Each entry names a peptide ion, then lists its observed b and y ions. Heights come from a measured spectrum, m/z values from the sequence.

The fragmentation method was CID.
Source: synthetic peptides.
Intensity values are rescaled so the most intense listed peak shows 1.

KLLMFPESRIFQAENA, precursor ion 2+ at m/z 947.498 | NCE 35
- (355.270, 0.04) [b(3)]
- (404.178, 0.03) [y(4)]
- (473.757, 0.02) [b(8)++]
- (486.311, 0.07) [b(4)]
- (518.265, 0.02) [y(9)++]
- (532.236, 0.05) [y(5)]
- (551.807, 0.02) [b(9)++]
- (608.350, 0.03) [b(10)++]
- (631.312, 0.04) [y(11)++]
- (633.379, 0.20) [b(5)]
- (679.305, 0.03) [y(6)]
- (681.884, 0.05) [b(11)++]
- (730.432, 0.08) [b(6)]
- (745.913, 0.15) [b(12)++]
- (770.367, 0.03) [y(13)++]
- (781.432, 0.14) [b(13)++]
- (792.389, 0.06) [y(7)]
- (845.953, 0.53) [b(14)++]
- (859.475, 0.18) [b(7)]
- (883.451, 0.20) [y(15)++]
- (902.974, 1.00) [b(15)++]
- (1035.522, 0.12) [y(9)]
- (1102.608, 0.06) [b(9)]
- (1164.564, 0.02) [y(10)]
- (1215.692, 0.07) [b(10)]
- (1261.617, 0.58) [y(11)]
- (1362.760, 0.11) [b(11)]
- (1408.686, 0.19) [y(12)]
- (1490.819, 0.04) [b(12)]
- (1539.726, 0.08) [y(13)]
- (1561.856, 0.01) [b(13)]
- (1652.810, 0.04) [y(14)]
- (1690.899, 0.01) [b(14)]
- (1765.894, 0.02) [y(15)]

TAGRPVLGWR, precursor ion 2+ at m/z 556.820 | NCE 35
- (173.092, 0.04) [b(2)]
- (175.119, 0.07) [y(1)]
- (230.114, 0.02) [b(3)]
- (242.137, 0.01) [b(5)++]
- (348.214, 0.01) [b(7)++]
- (361.198, 0.02) [y(2)]
- (364.216, 0.05) [y(6)++]
- (376.724, 0.01) [b(8)++]
- (386.215, 0.27) [b(4)]
- (418.220, 0.08) [y(3)]
- (442.267, 0.02) [y(7)++]
- (469.764, 0.02) [b(9)++]
- (470.777, 0.05) [y(8)++]
- (483.267, 0.02) [b(5)]
- (506.296, 0.05) [y(9)++]
- (531.304, 0.08) [y(4)]
- (582.336, 0.06) [b(6)]
- (630.372, 0.02) [y(5)]
- (695.420, 0.15) [b(7)]
- (727.425, 1.00) [y(6)]
- (752.441, 0.15) [b(8)]
- (883.526, 0.01) [y(7)]
- (938.521, 0.21) [b(9)]
- (940.548, 0.01) [y(8)]

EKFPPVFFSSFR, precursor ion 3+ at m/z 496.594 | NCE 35
- (175.119, 0.09) [y(1)]
- (203.110, 0.01) [b(3)++]
- (205.113, 0.01) [y(3)++]
- (248.629, 0.03) [y(4)++]
- (258.145, 0.02) [b(2)]
- (300.163, 0.04) [b(5)++]
- (322.164, 0.65) [y(5)++]
- (322.187, 0.65) [y(2)]
- (349.697, 0.10) [b(6)++]
- (395.698, 1.00) [y(6)++]
- (405.213, 0.02) [b(3)]
- (409.219, 0.38) [y(3)]
- (423.231, 0.35) [b(7)++]
- (445.232, 0.06) [y(7)++]
- (496.251, 0.02) [y(4)]
- (496.766, 0.02) [b(8)++]
- (502.266, 0.01) [b(4)]
- (540.282, 0.29) [b(9)++]
- (542.285, 0.07) [y(9)++]
- (583.798, 0.09) [b(10)++]
- (599.319, 0.02) [b(5)]
- (615.819, 0.14) [y(10)++]
- (643.320, 0.68) [y(5)]
- (657.332, 0.04) [b(11)++]
- (698.387, 0.24) [b(6)]
- (790.388, 0.35) [y(6)]
- (845.456, 0.17) [b(7)]
- (889.457, 0.01) [y(7)]
- (992.524, 0.01) [b(8)]

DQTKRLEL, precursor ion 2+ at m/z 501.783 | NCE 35
- (244.093, 0.38) [b(2)]
- (261.145, 0.04) [y(2)]
- (315.172, 0.04) [b(5)++]
- (329.716, 0.01) [y(5)++]
- (345.140, 0.11) [b(3)]
- (371.714, 0.09) [b(6)++]
- (374.229, 0.03) [y(3)]
- (380.240, 0.26) [y(6)++]
- (436.235, 1.00) [b(7)++]
- (444.269, 0.81) [y(7)++]
- (473.235, 0.02) [b(4)]
- (530.330, 0.34) [y(4)]
- (629.337, 0.19) [b(5)]
- (658.425, 0.31) [y(5)]
- (742.421, 0.17) [b(6)]
- (759.472, 0.85) [y(6)]
- (871.463, 0.05) [b(7)]

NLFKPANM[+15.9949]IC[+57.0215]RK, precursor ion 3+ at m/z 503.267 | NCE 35
- (147.113, 0.01) [y(1)]
- (152.111, 0.01) [y(2)++]
- (228.134, 0.06) [b(2)]
- (232.126, 0.01) [y(3)++]
- (288.668, 0.01) [y(4)++]
- (303.214, 0.01) [y(2)]
- (336.197, 0.01) [b(6)++]
- (362.186, 0.01) [y(5)++]
- (375.203, 0.06) [b(3)]
- (393.219, 0.01) [b(7)++]
- (419.207, 0.01) [y(6)++]
- (454.726, 0.02) [y(7)++]
- (463.245, 0.06) [y(3)]
- (466.737, 0.02) [b(8)++]
- (503.252, 0.01) [y(8)++]
- (503.298, 0.01) [b(4)]
- (523.279, 0.01) [b(9)++]
- (567.300, 0.16) [y(9)++]
- (576.329, 0.05) [y(4)]
- (600.350, 0.01) [b(5)]
- (603.294, 0.01) [b(10)++]
- (640.834, 1.00) [y(10)++]
- (671.388, 0.01) [b(6)]
- (681.344, 0.03) [b(11)++]
- (697.376, 0.04) [y(11)++]
- (723.364, 0.01) [y(5)]
- (785.430, 0.01) [b(7)]
- (837.407, 0.01) [y(6)]
- (908.444, 0.01) [y(7)]
- (932.466, 0.01) [b(8)]
- (1005.497, 0.03) [y(8)]
- (1045.550, 0.01) [b(9)]

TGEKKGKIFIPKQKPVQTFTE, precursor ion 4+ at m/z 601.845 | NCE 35
- (201.115, 0.01) [b(6)+++]
- (249.108, 0.11) [y(2)]
- (288.119, 0.01) [b(3)]
- (330.531, 0.01) [b(9)+++]
- (365.216, 0.07) [b(7)++]
- (368.225, 0.01) [b(10)+++]
- (396.177, 0.01) [y(3)]
- (400.576, 0.01) [b(11)+++]
- (402.556, 0.01) [y(10)+++]
- (416.214, 0.01) [b(4)]
- (421.758, 0.04) [b(8)++]
- (434.907, 0.01) [y(11)+++]
- (443.275, 0.02) [b(12)+++]
- (485.961, 0.02) [b(13)+++]
- (495.293, 0.02) [b(9)++]
- (497.224, 0.01) [y(4)]
- (521.624, 0.02) [y(13)+++]
- (528.659, 0.25) [b(14)+++]
- (539.282, 0.01) [y(9)++]
- (544.309, 0.02) [b(5)]
- (551.835, 0.21) [b(10)++]
- (561.010, 0.42) [b(15)+++]
- (602.017, 0.01) [y(15)+++]
- (621.024, 0.01) [y(16)+++]
- (625.283, 0.01) [y(5)]
- (636.719, 0.10) [b(17)+++]
- (651.856, 0.02) [y(11)++]
- (664.408, 0.07) [b(12)++]
- (706.421, 0.02) [y(18)+++]
- (708.398, 0.02) [y(12)++]
- (724.351, 0.01) [y(6)]
- (728.438, 0.03) [b(13)++]
- (729.425, 0.03) [b(7)]
- (749.435, 0.01) [y(19)+++]
- (753.107, 1.00) [b(20)+++]
- (768.442, 0.01) [y(20)+++]
- (781.932, 0.03) [y(13)++]
- (792.485, 0.03) [b(14)++]
- (821.404, 0.02) [y(7)]
- (838.475, 0.03) [y(14)++]
- (841.012, 0.01) [b(15)++]
- (842.509, 0.01) [b(8)]
- (890.546, 0.01) [b(16)++]
- (902.522, 0.01) [y(15)++]
- (949.499, 0.01) [y(8)]
- (954.575, 0.01) [b(17)++]
- (989.578, 0.01) [b(9)]
- (995.080, 0.01) [y(17)++]
- (1005.099, 0.01) [b(18)++]
- (1059.128, 0.01) [y(18)++]
- (1077.557, 0.01) [y(9)]
- (1078.633, 0.01) [b(19)++]
- (1102.662, 0.03) [b(10)]
- (1199.715, 0.01) [b(11)]
- (1205.652, 0.01) [y(10)]
- (1302.705, 0.01) [y(11)]